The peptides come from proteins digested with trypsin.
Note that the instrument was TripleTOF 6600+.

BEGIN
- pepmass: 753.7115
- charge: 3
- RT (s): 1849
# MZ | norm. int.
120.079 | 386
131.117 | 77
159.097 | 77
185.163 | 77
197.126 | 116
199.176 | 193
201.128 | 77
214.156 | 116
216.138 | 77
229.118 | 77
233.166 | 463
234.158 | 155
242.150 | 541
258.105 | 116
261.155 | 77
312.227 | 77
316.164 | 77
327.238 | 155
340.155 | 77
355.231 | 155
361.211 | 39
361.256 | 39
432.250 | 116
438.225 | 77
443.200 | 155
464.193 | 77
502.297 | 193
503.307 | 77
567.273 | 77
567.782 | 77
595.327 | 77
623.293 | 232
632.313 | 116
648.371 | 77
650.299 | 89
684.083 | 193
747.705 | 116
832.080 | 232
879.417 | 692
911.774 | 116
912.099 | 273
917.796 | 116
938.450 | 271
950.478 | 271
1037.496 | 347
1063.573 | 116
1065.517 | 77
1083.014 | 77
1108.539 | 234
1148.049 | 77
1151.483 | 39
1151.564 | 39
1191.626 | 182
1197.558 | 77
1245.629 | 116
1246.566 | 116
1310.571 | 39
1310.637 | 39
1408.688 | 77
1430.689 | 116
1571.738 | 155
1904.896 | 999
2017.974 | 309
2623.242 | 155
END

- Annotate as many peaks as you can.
  y4 432.250
y5 595.327
y8 938.450
y9 1037.496
y10 1108.539
y11^2 623.293
y12 1408.688
y13 1571.738
y15^2 879.417
y16 1904.896
y17 2017.974
b3 242.150
b4 355.231
b5 502.297
a3 214.156
a4 327.238
p-18^3 747.705
internal YYH 464.193
immonium F 120.079

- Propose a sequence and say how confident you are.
  1) GALLFSVYYHAVNNDYSVAR 0.99